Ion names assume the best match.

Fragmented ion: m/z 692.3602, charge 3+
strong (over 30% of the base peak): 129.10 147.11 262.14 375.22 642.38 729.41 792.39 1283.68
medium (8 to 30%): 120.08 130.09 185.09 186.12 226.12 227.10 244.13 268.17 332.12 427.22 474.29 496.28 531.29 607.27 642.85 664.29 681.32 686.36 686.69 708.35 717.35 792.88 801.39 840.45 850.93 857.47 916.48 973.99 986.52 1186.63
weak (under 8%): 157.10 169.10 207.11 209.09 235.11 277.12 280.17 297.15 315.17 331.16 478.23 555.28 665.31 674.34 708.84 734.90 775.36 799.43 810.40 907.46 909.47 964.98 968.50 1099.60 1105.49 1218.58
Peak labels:
mz,ion
147.11,y1 +K
262.14,y2 +D
375.22,y3 +L
474.29,y4 +V
642.38,y6 +PA
729.41,y7 +S
857.47,y8 +Q
986.52,y9 +E
1099.60,y10 +L
1186.63,y11 +S
1283.68,y12 +P
734.90,y14 2+ +GK
799.43,y15 2+ +E
916.48,y17 2+ +SF
973.99,y18 2+ +D
244.13,b2 +KD
331.16,b3 +S
478.23,b4 +F
607.27,b5 +E
664.29,b6 +G
792.39,b7 +K
717.35,b13 2+
801.39,b15 2+ +PA
850.93,b16 2+ +V
907.46,b17 2+ +L
964.98,b18 2+ +D
129.10,y1-H2O
130.09,y1-NH3
840.45,y8-NH3
968.50,y9-H2O
226.12,b2-H2O
227.10,b2-NH3
775.36,b7-NH3
708.35,b13-H2O 2+
708.84,b13-NH3 2+
792.88,b15-NH3 2+
686.36,precursor-H2O 3+
686.69,precursor-NH3 3+
157.10,internal-PS-CO
169.10,internal-PA
185.09,internal-PS
186.12,internal-GK
207.11,internal-SF-CO
235.11,internal-SF
268.17,internal-PAV
277.12,internal-FE
297.15,internal-EGK-H2O
315.17,internal-EGK
427.22,internal-PSLE
496.28,internal-PAVLD
555.28,internal-PSLEQ
120.08,imm F
Candidate peptides: {"KDSFEGKPSLEQSPAVLDK": 0.99}
Modifications: none; Formula: C91H147N23O32; Theoretical neutral mass: 2074.0582 Da; Mass error: +0.3 ppm; Matched intensity: 90%; Bonds covered: 17 of 18; Residues the ladder does not order: P14-A15

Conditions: Conditions of this sample: run type: standard. Precursor fragmentation: HCD. Source: synthetic peptides.